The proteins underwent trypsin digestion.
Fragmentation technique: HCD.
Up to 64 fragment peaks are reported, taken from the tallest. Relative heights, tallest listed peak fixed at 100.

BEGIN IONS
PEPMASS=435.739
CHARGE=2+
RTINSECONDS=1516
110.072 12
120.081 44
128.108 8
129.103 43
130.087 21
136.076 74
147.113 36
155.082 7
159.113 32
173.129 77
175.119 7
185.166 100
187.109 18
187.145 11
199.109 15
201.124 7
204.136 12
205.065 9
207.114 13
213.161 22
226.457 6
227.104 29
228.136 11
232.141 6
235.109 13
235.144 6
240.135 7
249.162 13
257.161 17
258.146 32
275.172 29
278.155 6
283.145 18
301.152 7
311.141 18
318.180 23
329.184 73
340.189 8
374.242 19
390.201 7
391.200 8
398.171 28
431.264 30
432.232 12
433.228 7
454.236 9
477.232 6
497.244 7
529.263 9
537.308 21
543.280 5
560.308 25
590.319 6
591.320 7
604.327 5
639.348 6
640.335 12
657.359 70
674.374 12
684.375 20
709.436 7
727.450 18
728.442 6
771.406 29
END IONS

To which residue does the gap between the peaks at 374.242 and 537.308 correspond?
Observed 163.066, residue mass 163.063, matched to tyrosine (Y).

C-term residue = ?
Lysine, written K.

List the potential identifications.
VSFYVQK - very strong, 99%

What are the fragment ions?
immonium F: 120.081
y1-18: 129.103
y1-17: 130.087
immonium Y: 136.076
y1: 147.113
a2: 159.113
b2: 187.109
y2-18: 257.161
y2-17: 258.146
y2: 275.172
y3: 374.242
int(YVQ): 391.200
int(SFY): 398.171
b4: 497.244
y4: 537.308
y5: 684.375
y6: 771.406

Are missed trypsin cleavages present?
None present.

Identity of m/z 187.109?
mz=187.109; ion=b2; description=the first 2 residues (VS), charge 1+

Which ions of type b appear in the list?
b2 and b4.